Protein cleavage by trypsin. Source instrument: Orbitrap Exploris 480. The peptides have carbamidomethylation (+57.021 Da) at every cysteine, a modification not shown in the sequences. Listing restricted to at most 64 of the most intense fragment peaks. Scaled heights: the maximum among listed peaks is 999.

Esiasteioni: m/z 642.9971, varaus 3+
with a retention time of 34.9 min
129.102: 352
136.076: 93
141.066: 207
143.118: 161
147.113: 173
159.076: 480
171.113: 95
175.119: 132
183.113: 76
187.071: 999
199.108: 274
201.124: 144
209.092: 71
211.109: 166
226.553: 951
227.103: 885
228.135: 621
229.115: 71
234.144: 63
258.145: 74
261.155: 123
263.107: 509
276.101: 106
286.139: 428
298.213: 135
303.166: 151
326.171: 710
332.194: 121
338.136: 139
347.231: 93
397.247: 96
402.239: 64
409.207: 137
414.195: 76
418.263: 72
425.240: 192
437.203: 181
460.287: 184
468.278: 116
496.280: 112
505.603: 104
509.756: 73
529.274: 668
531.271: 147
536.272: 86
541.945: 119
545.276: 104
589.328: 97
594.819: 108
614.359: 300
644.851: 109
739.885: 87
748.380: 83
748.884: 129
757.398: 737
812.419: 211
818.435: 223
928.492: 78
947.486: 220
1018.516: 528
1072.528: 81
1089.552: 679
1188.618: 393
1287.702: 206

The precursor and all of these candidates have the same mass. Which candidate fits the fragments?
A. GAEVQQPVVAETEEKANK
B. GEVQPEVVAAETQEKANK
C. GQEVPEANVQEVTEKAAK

B
Ion types: b and y; matched: 5 for A, 18 for B and 4 for C.

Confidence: near certain, 99%
Peak identities: y1-18 (129.102), internal VA-28 (143.118), y1 (147.113), a2 (159.076), internal VA (171.113), b2 (187.071), internal PE-28 (199.108), internal PE-18 (209.092), internal PE (227.103), internal VQ (228.135), a3 (258.145), y2 (261.155), b3 (286.139), internal PEV (326.171), y3 (332.194), b4 (414.195), internal PEVV (425.240), y4 (460.287), y9(2+) (509.756), y10-18(2+) (536.272), y10(2+) (545.276), y5 (589.328), y11(2+) (594.819), y14-18(2+) (748.380), y14-17(2+) (748.884), y14(2+) (757.398), y15-18(2+) (812.419), y7 (818.435), y8 (947.486), y9 (1018.516), y10-17 (1072.528), y10 (1089.552), y11 (1188.618), y12 (1287.702)